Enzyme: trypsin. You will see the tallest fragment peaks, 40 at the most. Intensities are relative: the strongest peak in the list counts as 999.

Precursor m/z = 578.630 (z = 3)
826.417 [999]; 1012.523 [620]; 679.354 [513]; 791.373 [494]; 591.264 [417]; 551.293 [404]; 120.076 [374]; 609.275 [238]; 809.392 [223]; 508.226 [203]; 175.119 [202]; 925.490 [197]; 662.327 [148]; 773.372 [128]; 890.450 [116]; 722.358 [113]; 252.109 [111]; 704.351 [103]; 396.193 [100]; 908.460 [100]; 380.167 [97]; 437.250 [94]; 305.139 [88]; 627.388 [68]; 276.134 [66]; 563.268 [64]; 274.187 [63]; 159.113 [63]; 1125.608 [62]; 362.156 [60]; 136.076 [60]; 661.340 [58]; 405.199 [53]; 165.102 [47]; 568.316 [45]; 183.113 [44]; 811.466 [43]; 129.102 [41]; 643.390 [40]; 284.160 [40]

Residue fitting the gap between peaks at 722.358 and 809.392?
Subtraction gives 87.034, which matches the residue mass of serine (S) (87.032).

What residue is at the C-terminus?
Arginine, symbol R.

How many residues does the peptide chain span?
Residues: 14.

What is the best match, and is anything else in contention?
1. HNQQTLSVFQNYVR (0.99)

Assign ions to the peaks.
{"136.076": "imm(Y)", "175.119": "y1", "252.109": "b2", "274.187": "y2", "276.134": "int. FQ", "305.139": "b5(2+)", "362.156": "b3-H2O", "380.167": "b3", "396.193": "b7-H2O(2+)", "405.199": "b7(2+)", "437.250": "y3", "508.226": "b4", "551.293": "y4", "591.264": "b5-H2O", "609.275": "b5", "662.327": "y5-NH3", "679.354": "y5", "704.351": "b6-H2O", "722.358": "b6", "791.373": "b7-H2O", "809.392": "b7", "826.417": "y6", "890.450": "b8-H2O", "908.460": "b8", "925.490": "y7", "1012.523": "y8", "1125.608": "y9"}

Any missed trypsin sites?
No, none.

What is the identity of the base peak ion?
Peak m/z 826.417 -> y6: the last 6 residues (FQNYVR), charge 1+.

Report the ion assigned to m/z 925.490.
Peak m/z 925.490 -> y7: the last 7 residues (VFQNYVR), charge 1+.